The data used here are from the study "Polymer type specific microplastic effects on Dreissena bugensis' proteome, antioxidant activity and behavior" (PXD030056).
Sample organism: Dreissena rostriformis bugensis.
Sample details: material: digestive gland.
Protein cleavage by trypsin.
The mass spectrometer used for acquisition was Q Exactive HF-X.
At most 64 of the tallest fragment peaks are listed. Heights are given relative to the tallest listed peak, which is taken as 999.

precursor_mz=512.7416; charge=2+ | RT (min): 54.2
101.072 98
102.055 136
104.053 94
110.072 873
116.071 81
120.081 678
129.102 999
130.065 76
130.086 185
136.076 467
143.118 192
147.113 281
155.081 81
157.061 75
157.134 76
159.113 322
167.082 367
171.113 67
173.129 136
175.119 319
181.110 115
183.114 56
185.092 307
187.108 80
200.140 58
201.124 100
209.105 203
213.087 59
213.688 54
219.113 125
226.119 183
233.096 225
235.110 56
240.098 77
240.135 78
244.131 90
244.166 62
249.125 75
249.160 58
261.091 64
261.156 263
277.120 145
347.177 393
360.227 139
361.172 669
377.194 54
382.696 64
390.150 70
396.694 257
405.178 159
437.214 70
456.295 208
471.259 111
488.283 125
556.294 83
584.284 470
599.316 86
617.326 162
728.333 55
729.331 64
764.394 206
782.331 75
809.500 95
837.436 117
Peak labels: y1 = 147.11; y2 = 261.16; y3 = 360.23; y4 = 488.28; y5 = 617.33; y6 = 764.39; b2 = 261.09; y1-H2O = 129.10; y1-NH3 = 130.09; y2-NH3 = 244.13; y4-NH3 = 471.26; y5-H2O = 599.32; b3-H2O = 390.15; a1 = 102.06; a2 = 233.10; int(FEQ) = 405.18; imm(Q) = 101.07; imm(M) = 104.05; imm(F) = 120.08
Assignment: EMFEQVNK
Conf.: 0.95
Modifications: none; Molecular formula: C44H69N11O15S; Calculated monoisotopic mass: 1023.4695 Da; Share of listed intensity explained: 35%; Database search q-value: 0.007; Protein: J domain-containing protein (DPMN_061589, A0A9D4C7B0); Location: 1395-1402